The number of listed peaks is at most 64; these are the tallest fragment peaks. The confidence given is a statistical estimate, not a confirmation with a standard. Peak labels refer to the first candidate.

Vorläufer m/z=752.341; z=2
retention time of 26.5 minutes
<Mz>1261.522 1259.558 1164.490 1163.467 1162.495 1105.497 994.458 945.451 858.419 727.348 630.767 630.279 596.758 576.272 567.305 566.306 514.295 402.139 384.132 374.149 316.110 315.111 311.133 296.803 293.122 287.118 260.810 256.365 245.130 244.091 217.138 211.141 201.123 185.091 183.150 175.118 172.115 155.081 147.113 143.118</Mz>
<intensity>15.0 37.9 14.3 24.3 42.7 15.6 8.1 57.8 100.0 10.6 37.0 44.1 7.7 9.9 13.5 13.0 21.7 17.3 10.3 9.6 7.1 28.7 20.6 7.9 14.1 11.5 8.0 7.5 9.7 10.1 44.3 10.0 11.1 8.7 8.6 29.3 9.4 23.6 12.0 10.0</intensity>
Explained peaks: y1 175.118, y4 514.295, y7 858.419, y8 945.451, y9 1105.497, y10 1162.495, y11 1259.558, y11^2 630.279, b2 245.130, a2 217.138, int(PG) 155.081, int(SP) 185.091, int(PGC(cam)) 315.111
Possible identities:
  MLPGC(cam)SPSC(cam)PLER - 99%
Mods: carbamidomethylation on C5 and carbamidomethylation on C9; Chemical formula: C61H102N18O20S3; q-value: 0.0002; Protein: Prostatic acid phosphatase (ACP3, P15309); Species: Homo sapiens; Precursor neutral mass: 1502.667 Da; Order taken from the database: M1-L2, P7-C9, P10-E12

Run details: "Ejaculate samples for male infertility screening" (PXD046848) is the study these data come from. Sample from Homo sapiens. Sample conditions: material: whole ejaculate; clinical group: healthy normozoospermic fertile. The sample was digested using trypsin. Instrument | Q Exactive HF.